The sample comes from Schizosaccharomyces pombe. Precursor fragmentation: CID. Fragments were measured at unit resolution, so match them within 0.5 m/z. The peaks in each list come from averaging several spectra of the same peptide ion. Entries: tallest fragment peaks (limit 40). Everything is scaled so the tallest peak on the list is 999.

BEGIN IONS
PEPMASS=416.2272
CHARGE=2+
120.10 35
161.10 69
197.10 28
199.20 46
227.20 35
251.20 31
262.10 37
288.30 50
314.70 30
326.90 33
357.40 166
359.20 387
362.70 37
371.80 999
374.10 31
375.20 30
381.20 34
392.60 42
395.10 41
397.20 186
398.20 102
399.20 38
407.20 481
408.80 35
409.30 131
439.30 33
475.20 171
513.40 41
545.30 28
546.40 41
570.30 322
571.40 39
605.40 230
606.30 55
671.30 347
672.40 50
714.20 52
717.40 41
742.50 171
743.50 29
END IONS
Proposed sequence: GGFGRPVAA 0.99
Elemental formula: C37H58N12O10; Matched intensity: 71%; Cleavages seen: 6 of 8; Protein match: Small ribosomal subunit protein eS10B (rps1002, O13614); Residues: 139-147
Fragment matches:
mz,ion
161.10,y2
357.40,y4
513.40,y5
570.30,y6
717.40,y7
359.20,y7++
262.10,b3
475.20,b5
671.30,b7
742.50,b8
371.80,b8++
407.20,p-H2O++
120.10,imm(F)
571.40,y6 13C
672.40,b7 13C
743.50,b8 13C